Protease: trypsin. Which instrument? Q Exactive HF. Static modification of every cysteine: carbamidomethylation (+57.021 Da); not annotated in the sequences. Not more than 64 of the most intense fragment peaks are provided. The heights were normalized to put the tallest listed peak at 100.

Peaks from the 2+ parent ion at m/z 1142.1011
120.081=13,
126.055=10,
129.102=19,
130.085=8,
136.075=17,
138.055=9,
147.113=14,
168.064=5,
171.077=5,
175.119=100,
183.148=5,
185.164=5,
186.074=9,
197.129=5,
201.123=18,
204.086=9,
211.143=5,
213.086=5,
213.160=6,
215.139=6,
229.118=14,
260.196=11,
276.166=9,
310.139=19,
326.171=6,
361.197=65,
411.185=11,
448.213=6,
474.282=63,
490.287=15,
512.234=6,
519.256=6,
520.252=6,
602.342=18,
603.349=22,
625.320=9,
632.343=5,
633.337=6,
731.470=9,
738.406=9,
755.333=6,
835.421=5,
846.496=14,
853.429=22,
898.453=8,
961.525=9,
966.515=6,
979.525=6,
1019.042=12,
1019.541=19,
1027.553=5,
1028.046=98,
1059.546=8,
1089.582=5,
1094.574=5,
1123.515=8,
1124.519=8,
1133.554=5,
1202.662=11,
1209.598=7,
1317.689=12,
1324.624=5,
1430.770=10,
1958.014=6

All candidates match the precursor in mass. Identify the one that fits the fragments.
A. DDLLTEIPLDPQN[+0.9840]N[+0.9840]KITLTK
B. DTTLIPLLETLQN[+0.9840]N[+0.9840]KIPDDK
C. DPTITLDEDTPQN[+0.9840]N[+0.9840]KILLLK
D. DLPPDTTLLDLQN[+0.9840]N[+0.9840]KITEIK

DLPPDTTLLDLQN[+0.9840]N[+0.9840]KITEIK (D).

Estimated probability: 95%
Assigned peaks: y1-H2O (129.102) | y1-NH3 (130.085) | y1 (147.113) | a2 (201.123) | b2 (229.118) | y2 (260.196) | internal-PPD (310.139) | b3 (326.171) | internal-PPDT (411.185) | y4 (490.287) | internal-PPDTT (512.234) | internal-PPDTTL (625.320) | y6 (731.470) | b8-H2O (835.421) | y7 (846.496) | b8 (853.429) | y8 (961.525) | b9 (966.515) | y17²⁺ (979.525) | y18-H2O²⁺ (1019.042) | y18-NH3²⁺ (1019.541) | y18²⁺ (1028.046) | y9 (1089.582) | y10 (1202.662) | y11 (1317.689) | y12 (1430.770) | y17 (1958.014)